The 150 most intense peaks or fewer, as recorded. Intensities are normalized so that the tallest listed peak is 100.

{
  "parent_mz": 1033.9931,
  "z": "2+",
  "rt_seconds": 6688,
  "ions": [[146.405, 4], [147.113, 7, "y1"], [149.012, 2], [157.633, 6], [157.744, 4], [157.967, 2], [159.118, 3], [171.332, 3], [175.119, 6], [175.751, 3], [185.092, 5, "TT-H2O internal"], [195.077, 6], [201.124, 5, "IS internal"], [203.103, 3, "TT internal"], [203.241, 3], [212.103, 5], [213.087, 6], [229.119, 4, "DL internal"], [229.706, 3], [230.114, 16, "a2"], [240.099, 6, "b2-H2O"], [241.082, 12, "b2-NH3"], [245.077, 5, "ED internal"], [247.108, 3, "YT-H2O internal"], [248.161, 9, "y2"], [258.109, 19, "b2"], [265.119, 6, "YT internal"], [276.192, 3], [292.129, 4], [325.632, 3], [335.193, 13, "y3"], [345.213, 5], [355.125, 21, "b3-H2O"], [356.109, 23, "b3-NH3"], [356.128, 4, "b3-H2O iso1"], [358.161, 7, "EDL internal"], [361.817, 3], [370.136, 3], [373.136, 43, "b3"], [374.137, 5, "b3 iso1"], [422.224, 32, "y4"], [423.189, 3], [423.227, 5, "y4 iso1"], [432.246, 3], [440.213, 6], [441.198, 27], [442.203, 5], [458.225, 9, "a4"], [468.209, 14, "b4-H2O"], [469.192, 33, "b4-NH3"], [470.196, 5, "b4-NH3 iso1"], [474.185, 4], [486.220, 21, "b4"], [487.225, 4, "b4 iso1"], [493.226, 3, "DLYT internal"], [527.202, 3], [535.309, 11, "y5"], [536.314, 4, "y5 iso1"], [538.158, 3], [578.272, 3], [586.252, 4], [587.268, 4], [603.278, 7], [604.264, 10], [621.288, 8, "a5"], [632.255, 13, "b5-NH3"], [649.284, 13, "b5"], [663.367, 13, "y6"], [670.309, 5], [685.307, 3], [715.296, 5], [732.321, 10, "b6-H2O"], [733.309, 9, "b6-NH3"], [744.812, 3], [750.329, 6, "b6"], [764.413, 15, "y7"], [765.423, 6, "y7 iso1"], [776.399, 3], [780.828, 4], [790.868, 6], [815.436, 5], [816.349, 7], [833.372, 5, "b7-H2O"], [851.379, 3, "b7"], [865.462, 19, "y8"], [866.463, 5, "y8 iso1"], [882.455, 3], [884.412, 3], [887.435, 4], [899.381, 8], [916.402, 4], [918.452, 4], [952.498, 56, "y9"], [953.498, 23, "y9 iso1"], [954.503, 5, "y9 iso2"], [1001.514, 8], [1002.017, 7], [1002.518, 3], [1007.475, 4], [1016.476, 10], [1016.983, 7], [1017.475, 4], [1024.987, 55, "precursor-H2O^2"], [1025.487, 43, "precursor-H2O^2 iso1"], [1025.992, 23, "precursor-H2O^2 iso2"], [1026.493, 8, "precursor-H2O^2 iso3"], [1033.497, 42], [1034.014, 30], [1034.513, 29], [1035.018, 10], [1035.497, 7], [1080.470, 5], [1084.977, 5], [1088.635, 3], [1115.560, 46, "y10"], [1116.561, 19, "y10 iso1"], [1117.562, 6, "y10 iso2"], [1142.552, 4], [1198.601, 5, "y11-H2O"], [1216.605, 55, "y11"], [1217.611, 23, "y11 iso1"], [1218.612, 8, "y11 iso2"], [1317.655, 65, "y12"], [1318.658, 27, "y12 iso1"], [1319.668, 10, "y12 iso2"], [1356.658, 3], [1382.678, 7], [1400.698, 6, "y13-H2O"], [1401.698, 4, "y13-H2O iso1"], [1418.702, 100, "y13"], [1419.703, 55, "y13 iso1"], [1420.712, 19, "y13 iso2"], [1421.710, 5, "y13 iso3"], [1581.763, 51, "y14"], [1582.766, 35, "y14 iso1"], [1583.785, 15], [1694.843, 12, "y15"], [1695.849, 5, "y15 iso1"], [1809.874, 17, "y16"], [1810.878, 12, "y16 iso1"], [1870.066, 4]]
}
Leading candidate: QEDLYTTTYSTTQISSTK (99%)
Precursor error: +1.2 ppm; Matched intensity: 75%; Bonds covered: 16 of 17; Taxon: Drosophila melanogaster

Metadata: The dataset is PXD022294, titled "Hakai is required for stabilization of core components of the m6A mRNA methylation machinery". The sample derives from Drosophila melanogaster. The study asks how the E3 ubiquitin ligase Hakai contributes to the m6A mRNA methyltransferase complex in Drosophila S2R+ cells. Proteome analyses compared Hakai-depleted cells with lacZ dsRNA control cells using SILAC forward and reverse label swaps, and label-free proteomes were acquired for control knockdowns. Recorded for this sample: strain: S2R+; material: cells; genotype: control knockdown (lacZ dsRNA). Peptides were generated by digestion with trypsin. These are HCD spectra acquired on Q Exactive Plus.